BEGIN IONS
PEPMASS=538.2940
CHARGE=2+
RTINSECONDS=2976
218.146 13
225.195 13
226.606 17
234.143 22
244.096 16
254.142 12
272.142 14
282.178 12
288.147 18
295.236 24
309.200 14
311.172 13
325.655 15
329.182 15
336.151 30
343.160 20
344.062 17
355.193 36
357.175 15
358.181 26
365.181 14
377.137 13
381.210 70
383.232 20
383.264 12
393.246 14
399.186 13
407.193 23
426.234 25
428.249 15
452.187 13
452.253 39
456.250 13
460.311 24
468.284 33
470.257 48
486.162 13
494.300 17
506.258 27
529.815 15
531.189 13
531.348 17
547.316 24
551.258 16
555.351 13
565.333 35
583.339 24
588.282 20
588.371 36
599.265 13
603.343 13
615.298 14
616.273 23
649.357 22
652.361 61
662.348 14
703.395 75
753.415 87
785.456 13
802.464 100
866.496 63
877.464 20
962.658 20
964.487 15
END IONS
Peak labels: 234.143 y2, 460.311 y4, 531.348 y5, 588.371 y6, 703.395 y7, 802.464 y8, 616.273 b6, 588.282 a6
Candidate peptides: {"IC(+57.02)VDGALLSK": "99%"}
Molecular formula: C46H82N12O15S
Theoretical neutral mass: 1074.5743 Da
Backbone bonds with an ion: 6 of 9
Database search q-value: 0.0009
Measured neutral mass: 1074.573 Da
Order not shown by the fragments: I1-C2, S9-K10
Probable second peptide in the scan: LPITVTAYAK (2+), giving 381.210 y3, 652.361 y6, 753.415 y7, 866.496 y8

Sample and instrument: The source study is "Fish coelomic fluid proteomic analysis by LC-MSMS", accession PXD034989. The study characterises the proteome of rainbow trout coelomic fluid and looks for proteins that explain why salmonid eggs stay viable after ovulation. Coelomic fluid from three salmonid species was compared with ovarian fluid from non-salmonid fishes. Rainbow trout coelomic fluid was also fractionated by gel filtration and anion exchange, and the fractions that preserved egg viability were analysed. The digestion used trypsin. Spectrometer: timsTOF Pro.